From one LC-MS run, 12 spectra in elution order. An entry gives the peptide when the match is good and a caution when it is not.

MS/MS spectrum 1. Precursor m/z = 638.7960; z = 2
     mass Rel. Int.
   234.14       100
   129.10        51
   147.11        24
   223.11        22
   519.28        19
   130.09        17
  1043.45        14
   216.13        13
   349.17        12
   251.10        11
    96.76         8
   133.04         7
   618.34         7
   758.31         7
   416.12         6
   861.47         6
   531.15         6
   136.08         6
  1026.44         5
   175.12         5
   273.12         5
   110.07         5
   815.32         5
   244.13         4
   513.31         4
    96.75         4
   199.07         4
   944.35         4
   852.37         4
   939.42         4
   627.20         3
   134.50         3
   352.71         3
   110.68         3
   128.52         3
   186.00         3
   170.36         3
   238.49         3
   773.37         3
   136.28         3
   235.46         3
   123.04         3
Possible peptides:
#1 TN[Ammonia-loss]GC[Carbamidomethyl]DKVGIDSK - 0.75
#2 something unlisted - 0.25
Fragment ions:
- 129.10: y1-H2O
- 130.09: y1-NH3
- 133.04: Imm-C(cam)
- 147.11: y1
- 199.07: b2
- 216.13: y2-H2O
- 234.14: y2
- 244.13: int. DK
- 349.17: y3
- 416.12: b4
- 519.28: y5
- 531.15: b5
- 618.34: y6
- 758.31: b7
- 861.47: y8
- 1043.45: b10

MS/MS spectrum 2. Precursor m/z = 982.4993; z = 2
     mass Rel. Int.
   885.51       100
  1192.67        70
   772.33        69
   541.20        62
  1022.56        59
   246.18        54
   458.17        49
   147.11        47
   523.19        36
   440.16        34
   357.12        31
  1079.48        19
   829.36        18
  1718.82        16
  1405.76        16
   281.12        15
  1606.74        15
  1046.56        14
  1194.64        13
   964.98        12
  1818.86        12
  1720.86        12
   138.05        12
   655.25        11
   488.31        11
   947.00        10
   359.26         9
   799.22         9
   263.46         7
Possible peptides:
#1 AN[Ammonia-loss]GMTTNVGIHPSNVEIVK - 0.70
#2 something unlisted - 0.30
Fragment ions:
- 147.11: y1
- 246.18: y2
- 357.12: b4
- 359.26: y3
- 440.16: b5-H2O
- 458.17: b5
- 488.31: y4
- 541.20: b6-H2O
- 655.25: b7-H2O
- 772.33: b8
- 829.36: b9
- 885.51: y8
- 1022.56: y9
- 1079.48: b11
- 1192.67: y11
- 1405.76: y13
- 1718.82: b17

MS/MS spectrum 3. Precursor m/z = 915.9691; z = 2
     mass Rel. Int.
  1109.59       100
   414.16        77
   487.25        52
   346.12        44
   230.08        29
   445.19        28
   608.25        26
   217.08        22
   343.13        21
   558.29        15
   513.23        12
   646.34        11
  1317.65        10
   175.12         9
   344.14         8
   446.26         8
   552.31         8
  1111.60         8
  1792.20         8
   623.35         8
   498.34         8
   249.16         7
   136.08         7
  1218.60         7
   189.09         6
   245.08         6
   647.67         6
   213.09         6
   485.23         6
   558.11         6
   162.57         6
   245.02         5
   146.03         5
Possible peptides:
#1 TDEVYIPLNNIAPDQK via the M+1 peak - 0.90
Fragment ions:
- 136.08: Imm-Y
- 189.09: a2
- 213.09: int. PD
- 217.08: b2
- 245.08: int. DE
- 344.14: int. DEV
- 346.12: b3
- 445.19: b4
- 487.25: y4
- 552.31: int. PLNNI
- 558.29: y5
- 608.25: b5
- 623.35: int. PLNNIA
- 1109.59: y10

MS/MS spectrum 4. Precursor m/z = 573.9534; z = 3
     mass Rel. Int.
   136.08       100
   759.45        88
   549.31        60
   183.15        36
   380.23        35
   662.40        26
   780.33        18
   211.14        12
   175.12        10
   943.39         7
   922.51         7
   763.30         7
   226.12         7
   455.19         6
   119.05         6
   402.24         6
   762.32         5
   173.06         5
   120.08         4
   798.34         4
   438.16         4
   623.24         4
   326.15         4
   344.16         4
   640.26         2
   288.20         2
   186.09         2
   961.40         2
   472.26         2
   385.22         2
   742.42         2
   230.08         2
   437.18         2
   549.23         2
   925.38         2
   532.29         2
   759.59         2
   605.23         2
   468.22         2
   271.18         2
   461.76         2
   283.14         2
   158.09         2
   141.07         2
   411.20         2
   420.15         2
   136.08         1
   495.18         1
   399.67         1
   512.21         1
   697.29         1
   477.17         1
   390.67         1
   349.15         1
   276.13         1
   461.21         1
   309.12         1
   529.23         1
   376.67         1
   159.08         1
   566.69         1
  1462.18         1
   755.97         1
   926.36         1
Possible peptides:
#1 N[Deamidated]GGPQGQGTYPIFNLR - 0.98
Fragment ions:
- 120.08: Imm-F
- 136.08: Imm-Y
- 141.07: int. GT-H2O
- 158.09: y1-NH3
- 159.08: int. GT
- 173.06: b2
- 175.12: y1
- 183.15: int. PI-CO
- 186.09: int. QG
- 211.14: int. PI
- 226.12: int. PQ
- 230.08: b3
- 271.18: y2-NH3
- 283.14: int. GPQ
- 288.20: y2
- 309.12: b4-H2O
- 344.16: int. GQGT
- 380.23: y6++
- 385.22: y3-NH3
- 402.24: y3
- 411.20: int. PQGQ
- 437.18: b5-H2O
- 438.16: b5-NH3
- 455.19: b5
- 461.76: y7++
- 468.22: int. PQGQG
- 472.26: int. PIFN
- 495.18: b6-NH3
- 512.21: b6
- 532.29: y4-NH3
- 549.31: y4
- 623.24: b7-NH3
- 640.26: b7
- 662.40: y5
- 697.29: b8
- 742.42: y6-NH3
- 759.45: y6
- 780.33: b9-H2O
- 798.34: b9
- 922.51: y7
- 943.39: b10-H2O
- 961.40: b10

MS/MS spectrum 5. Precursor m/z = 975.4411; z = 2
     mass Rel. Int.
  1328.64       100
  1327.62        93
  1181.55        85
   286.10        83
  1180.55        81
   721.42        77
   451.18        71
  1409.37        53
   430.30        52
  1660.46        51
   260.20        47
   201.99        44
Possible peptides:
#1 SSEFTAFDDNN[Deamidated]GSFGILK - 0.75
#2 SSEFTAFDDN[Deamidated]NGSFGILK - 0.05
#3 something unlisted - 0.20
Fragment ions (best match):
- 260.20: y2
- 286.10: b3-H2O
- 430.30: y4
- 451.18: b4
- 721.42: y7
- 1180.55: y11
- 1181.55: y11 isotope
- 1327.62: y12

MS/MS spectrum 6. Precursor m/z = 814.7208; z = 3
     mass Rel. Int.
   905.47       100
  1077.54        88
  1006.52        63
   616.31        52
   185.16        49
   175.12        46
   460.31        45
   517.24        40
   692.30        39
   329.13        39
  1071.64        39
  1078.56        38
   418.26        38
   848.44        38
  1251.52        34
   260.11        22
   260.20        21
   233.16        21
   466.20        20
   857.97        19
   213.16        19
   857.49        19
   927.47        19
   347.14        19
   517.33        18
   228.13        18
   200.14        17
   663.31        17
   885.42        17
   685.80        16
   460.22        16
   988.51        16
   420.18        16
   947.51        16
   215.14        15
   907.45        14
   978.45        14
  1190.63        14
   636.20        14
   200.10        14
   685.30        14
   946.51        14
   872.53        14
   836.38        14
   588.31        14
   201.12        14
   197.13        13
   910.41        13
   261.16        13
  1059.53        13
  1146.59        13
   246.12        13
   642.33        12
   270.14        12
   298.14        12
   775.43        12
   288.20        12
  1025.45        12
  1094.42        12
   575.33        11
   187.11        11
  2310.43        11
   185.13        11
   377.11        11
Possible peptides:
#1 VSC[Carbamidomethyl]LGVTC[Carbamidomethyl]DGMAIATGSWDSLLK via the M+1 peak - 0.99
Fragment ions:
- 185.13: int. AI
- 187.11: b2
- 201.12: int. VT
- 260.11: int. GMA
- 260.20: y2
- 329.13: b3-H2O
- 347.14: b3
- 377.11: int. TC[Carbamidomethyl]D
- 460.22: b4
- 460.31: y4
- 517.24: b5
- 575.33: y5
- 616.31: b6
- 848.44: y7
- 905.47: y8
- 988.51: y9-H2O
- 1006.52: y9
- 1059.53: y10-H2O
- 1077.54: y10
- 1190.63: y11
- 1251.52: b12

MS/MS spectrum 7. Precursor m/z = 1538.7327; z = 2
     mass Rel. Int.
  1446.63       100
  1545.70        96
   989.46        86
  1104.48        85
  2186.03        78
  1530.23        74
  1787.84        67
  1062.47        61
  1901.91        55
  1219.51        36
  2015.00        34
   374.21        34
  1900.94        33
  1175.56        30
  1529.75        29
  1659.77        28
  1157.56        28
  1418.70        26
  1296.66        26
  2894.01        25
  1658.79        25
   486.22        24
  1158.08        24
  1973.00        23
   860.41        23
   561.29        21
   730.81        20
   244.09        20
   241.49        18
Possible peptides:
#1 DAGLEFEKGDILEIVNLDDENWWQAR via the M+1 peak - 0.99
Fragment ions:
- 244.09: b3
- 374.21: y3
- 486.22: b5
- 860.41: y6
- 989.46: y7
- 1062.47: b10
- 1104.48: y8
- 1157.56: y19++
- 1175.56: b11
- 1219.51: y9
- 1446.63: y11
- 1545.70: y12
- 1658.79: y13
- 1787.84: y14
- 1900.94: y15
- 2186.03: y18

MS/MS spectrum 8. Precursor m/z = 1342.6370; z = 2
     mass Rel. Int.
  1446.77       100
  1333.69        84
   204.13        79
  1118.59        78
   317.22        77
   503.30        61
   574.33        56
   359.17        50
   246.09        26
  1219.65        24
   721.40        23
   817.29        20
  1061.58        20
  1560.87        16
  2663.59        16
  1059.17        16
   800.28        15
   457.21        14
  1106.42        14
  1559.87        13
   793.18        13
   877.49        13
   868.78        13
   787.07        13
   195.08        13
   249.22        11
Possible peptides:
#1 NMLNNDDC[Carbamidomethyl]FILNTGPSGVFAWIGK via the M+1 peak - 0.98
Fragment ions:
- 204.13: y2
- 246.09: b2
- 317.22: y3
- 359.17: b3
- 457.21: int. LNND
- 503.30: y4
- 574.33: y5
- 721.40: y6
- 800.28: b7-NH3
- 877.49: y8
- 1061.58: y10
- 1118.59: y11
- 1219.65: y12
- 1333.69: y13
- 1446.77: y14
- 1559.87: y15
- 1560.87: y15 isotope

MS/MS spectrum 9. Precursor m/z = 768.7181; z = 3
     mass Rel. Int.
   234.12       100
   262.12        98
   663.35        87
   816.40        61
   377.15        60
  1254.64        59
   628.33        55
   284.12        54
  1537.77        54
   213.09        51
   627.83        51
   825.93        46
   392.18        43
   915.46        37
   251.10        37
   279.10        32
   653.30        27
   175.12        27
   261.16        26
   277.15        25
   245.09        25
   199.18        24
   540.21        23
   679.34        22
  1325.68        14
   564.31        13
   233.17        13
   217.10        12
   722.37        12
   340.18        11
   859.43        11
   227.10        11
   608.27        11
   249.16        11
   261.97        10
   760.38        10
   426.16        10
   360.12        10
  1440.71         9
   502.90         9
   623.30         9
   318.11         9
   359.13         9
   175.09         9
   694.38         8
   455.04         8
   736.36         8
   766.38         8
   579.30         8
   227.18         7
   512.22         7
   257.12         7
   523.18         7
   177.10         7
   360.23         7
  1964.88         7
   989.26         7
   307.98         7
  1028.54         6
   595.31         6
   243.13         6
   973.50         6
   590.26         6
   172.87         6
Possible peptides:
#1 NFDYLIPDAPELVHDFLER via the M+1 peak - 0.99
Fragment ions:
- 175.12: y1
- 199.18: int. LI-CO
- 213.09: int. PD
- 227.10: int. PE
- 227.18: int. LI
- 233.17: int. FL-CO
- 234.12: a2
- 243.13: int. EL
- 245.09: b2-NH3
- 249.16: int. YL-CO
- 251.10: int. DY-CO
- 261.16: int. FL
- 262.12: b2
- 277.15: int. YL
- 279.10: int. DY
- 284.12: int. PDA
- 340.18: int. PEL
- 359.13: b3-H2O
- 360.12: b3-NH3
- 377.15: b3
- 392.18: int. DYL
- 426.16: int. FDY
- 512.22: a4
- 523.18: b4-NH3
- 540.21: b4
- 564.31: y4
- 579.30: y9++
- 623.30: int. PDAPEL
- 627.83: y10++
- 628.33: y10++ isotope
- 653.30: b5
- 663.35: y11++
- 679.34: y5
- 760.38: y13-H2O++
- 816.40: y6
- 825.93: y14++
- 915.46: y7
- 1254.64: y10
- 1325.68: y11
- 1440.71: y12
- 1537.77: y13

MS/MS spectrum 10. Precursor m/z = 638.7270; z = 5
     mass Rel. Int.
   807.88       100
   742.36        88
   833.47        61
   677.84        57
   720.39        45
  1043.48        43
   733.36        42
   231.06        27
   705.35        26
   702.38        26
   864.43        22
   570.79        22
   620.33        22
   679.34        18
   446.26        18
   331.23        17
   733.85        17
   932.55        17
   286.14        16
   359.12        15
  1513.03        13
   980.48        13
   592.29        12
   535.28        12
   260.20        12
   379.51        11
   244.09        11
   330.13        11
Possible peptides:
#1 LKVYDTIVAVDDQLMEDVAHQVC[Carbamidomethyl]VDALK via the M+2 peak - 0.99
Fragment ions:
- 231.06: int. DD
- 244.09: int. DQ
- 260.20: y2
- 286.14: int. AVD
- 330.13: int. VDD
- 331.23: y3
- 359.12: int. DDQ
- 446.26: y4
- 535.28: y9++
- 570.79: y10++
- 620.33: y11++
- 677.84: y12++
- 702.38: b6-H2O
- 705.35: y6
- 720.39: b6
- 733.36: y13-H2O++
- 733.85: y13-NH3++
- 742.36: y13++
- 807.88: y14++
- 833.47: b7
- 864.43: y15++
- 932.55: b8
- 1043.48: y18++

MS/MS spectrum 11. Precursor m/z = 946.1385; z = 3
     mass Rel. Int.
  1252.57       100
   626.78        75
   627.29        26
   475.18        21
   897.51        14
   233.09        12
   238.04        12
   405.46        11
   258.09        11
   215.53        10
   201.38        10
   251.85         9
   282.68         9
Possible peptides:
#1 MEPVLTLLPDFDVIPC[Carbamidomethyl]YQWLEEK via the M+1 peak - 0.60
#2 something unlisted - 0.40
Fragment ions:
- 233.09: a2
- 258.09: int. PC[Carbamidomethyl]
- 475.18: int. PDFD
- 626.78: y9++
- 897.51: b8
- 1252.57: y9

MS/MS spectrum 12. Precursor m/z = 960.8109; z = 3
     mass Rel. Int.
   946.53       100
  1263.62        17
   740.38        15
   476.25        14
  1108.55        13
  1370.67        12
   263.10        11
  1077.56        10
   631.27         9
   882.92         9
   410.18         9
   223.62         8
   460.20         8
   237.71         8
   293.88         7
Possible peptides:
#1 SPALEELPDGVFDFVDAMPFLIEATR via the M+1 peak - 0.90
Fragment ions:
- 263.10: int. FD
- 476.25: y4
- 740.38: b7
- 946.53: y8
- 1077.56: y9
- 1108.55: b11
- 1263.62: y11
- 1370.67: b13

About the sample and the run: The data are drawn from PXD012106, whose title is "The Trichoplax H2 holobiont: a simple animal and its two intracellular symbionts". Source organism: Trichoplax sp. H2. Sample details: material: whole animals. Enzyme: trypsin. The peptide ions were fragmented by HCD; the mass spectrometer was Q Exactive.